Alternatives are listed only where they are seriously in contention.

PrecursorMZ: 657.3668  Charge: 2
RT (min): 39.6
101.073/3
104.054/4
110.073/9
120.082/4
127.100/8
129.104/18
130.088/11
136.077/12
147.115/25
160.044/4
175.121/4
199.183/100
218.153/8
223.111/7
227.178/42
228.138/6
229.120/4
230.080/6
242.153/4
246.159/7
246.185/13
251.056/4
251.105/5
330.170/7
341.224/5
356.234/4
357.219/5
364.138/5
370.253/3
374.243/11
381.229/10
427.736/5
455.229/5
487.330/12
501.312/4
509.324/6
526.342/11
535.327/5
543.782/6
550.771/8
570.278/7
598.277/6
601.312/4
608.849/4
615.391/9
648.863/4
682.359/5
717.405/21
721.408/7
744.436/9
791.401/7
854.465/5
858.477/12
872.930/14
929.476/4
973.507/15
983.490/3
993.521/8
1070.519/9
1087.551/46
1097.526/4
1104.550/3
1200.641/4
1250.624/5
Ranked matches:
1) LLNDNEQLQVK: confident
Modifications: none
Formula: C56H96N16O20
Theoretical neutral mass: 1312.6987 Da
Precursor error: +15.5 ppm
Matched intensity: 58%
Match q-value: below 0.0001
Residues the ladder does not order: none
Annotated peaks: 199.18: a2 | 1087.55: y9 | 227.18: b2 | 147.12: y1 | 129.10: y1-H2O | 973.51: y8 | 246.19: y2 | 858.48: y7 | 487.33: y4 | 130.09: y1-NH3 | 374.24: y3 | 615.39: y5 | 744.44: y6 | 1070.52: y9-NH3 | 230.08: int. ND | 228.14: int. LN | 357.22: y3-NH3 | 341.22: b3 | 356.23: y3-H2O | 242.15: int. QL | 1200.64: y10 | 101.07: imm. Q
Probable co-eluting peptide: LDTMHPSMLAAK/2 at m/z 657.84, with 218.15: y2 | 229.12: b2 | 330.17: b3 | 598.28: b5 | 717.41: y7 | 854.47: y8 | 1097.53: b10

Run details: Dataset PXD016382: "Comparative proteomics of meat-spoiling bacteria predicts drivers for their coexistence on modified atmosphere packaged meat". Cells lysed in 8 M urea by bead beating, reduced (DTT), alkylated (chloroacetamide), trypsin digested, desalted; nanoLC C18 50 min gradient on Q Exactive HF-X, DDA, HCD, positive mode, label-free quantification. Protease for the digest: trypsin. Fragment spectra were generated by HCD and measured on Q Exactive HF-X.